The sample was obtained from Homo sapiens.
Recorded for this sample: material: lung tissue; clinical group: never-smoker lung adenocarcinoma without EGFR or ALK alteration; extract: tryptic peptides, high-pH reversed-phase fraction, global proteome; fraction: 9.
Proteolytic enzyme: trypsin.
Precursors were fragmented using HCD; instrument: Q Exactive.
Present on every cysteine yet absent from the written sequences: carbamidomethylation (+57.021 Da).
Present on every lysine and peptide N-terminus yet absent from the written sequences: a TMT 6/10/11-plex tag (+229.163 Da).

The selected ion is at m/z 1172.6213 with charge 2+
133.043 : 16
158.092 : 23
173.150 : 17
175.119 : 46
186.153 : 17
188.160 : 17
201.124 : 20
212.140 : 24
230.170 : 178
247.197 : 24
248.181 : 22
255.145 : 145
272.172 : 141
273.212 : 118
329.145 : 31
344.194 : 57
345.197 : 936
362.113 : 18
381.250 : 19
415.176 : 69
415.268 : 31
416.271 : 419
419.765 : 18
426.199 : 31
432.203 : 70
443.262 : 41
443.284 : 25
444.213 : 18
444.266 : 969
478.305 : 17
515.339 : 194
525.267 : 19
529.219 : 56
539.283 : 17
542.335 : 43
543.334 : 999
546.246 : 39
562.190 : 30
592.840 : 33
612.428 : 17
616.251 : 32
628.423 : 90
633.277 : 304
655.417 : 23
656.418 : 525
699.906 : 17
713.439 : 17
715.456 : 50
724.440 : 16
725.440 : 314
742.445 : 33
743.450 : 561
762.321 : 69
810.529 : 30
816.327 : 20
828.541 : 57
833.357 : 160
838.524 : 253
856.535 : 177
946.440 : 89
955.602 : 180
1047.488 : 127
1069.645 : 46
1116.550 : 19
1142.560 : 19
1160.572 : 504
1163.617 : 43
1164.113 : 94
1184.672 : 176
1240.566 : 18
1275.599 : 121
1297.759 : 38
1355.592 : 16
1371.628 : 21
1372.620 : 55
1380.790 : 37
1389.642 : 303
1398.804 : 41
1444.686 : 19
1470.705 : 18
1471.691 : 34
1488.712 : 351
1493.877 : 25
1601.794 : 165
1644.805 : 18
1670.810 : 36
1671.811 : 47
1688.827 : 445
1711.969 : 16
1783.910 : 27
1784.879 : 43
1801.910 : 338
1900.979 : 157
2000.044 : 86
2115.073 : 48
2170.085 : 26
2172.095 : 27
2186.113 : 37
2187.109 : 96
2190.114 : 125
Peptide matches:
1. DVVLSIVNDLTIAESNCPR (confidence 99%)
Precursor mass error: -1.1 ppm
Matched intensity: 90%
Bonds covered: 18 of 18
Measured neutral mass: 2343.228 Da
Stretches of unproven order: none
Annotation: [(175.119, "y1"), (272.172, "y2"), (432.203, "y3"), (546.246, "y4"), (633.277, "y5"), (762.321, "y6"), (833.357, "y7"), (946.440, "y8"), (1047.488, "y9"), (1160.572, "y10"), (1275.599, "y11"), (1389.642, "y12"), (1488.712, "y13"), (1601.794, "y14"), (1688.827, "y15"), (1801.910, "y16"), (1900.979, "y17"), (2000.044, "y18"), (345.197, "b1"), (444.266, "b2"), (543.334, "b3"), (656.418, "b4"), (743.450, "b5"), (856.535, "b6"), (955.602, "b7"), (1069.645, "b8"), (1184.672, "b9"), (1297.759, "b10"), (1398.804, "b11"), (1711.969, "b14"), (158.092, "y1-NH3"), (255.145, "y2-NH3"), (415.176, "y3-NH3"), (529.219, "y4-NH3"), (616.251, "y5-NH3"), (816.327, "y7-NH3"), (1142.560, "y10-H2O"), (1371.628, "y12-H2O"), (1372.620, "y12-NH3"), (1470.705, "y13-H2O"), (1471.691, "y13-NH3"), (1670.810, "y15-H2O"), (1671.811, "y15-NH3"), (1783.910, "y16-H2O"), (1784.879, "y16-NH3"), (725.440, "b5-H2O"), (838.524, "b6-H2O"), (1380.790, "b11-H2O"), (1493.877, "b12-H2O"), (416.271, "a2"), (515.339, "a3"), (628.423, "a4"), (715.456, "a5"), (828.541, "a6"), (1163.617, "parent-H2O++"), (1164.113, "parent-NH3++"), (201.124, "internal LS"), (329.145, "internal VND"), (362.113, "internal SNC"), (133.043, "imm C(cam)"), (230.170, "whole tag")]